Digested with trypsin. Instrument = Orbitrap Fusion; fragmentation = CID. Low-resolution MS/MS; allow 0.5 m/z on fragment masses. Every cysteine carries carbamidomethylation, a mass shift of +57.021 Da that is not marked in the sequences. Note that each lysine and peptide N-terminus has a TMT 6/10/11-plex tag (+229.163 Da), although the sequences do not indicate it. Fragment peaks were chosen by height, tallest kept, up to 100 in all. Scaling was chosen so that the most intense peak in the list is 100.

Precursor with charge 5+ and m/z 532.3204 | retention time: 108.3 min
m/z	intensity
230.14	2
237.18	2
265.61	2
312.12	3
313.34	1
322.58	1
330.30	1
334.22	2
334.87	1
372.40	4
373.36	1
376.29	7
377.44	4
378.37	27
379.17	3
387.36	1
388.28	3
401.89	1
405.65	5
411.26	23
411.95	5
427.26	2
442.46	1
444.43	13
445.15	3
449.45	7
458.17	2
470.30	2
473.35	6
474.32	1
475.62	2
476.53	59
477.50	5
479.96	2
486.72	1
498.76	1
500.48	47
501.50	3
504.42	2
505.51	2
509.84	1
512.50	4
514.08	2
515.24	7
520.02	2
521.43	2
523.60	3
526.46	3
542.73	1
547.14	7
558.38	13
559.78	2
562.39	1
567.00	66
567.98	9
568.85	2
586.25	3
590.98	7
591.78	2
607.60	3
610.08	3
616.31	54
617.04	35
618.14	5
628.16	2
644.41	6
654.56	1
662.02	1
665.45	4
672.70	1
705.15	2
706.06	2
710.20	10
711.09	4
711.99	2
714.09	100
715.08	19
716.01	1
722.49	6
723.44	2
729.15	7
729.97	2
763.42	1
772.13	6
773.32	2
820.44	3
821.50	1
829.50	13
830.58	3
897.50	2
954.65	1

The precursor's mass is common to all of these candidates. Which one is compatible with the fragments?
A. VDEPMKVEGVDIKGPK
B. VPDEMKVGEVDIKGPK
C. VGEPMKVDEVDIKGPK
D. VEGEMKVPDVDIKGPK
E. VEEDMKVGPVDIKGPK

Chosen: D (VEGEMKVPDVDIKGPK). b and y ions matched to peaks: 16 for A, 18 for B, 22 for C, 27 for D and 17 for E.

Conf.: 99%
Marked peaks: 376.29 [y1], 444.43 [y4^2 or y8^3], 473.35 [y2], 474.32 [y2+i], 476.53 [y9^3], 515.24 [b3], 558.38 [y6^2], 567.00 [b6^2], 616.31 [b7^2], 644.41 [b4], 710.20 [b13^3], 714.09 [y9^2], 722.49 [b9^2], 829.50 [b11^2]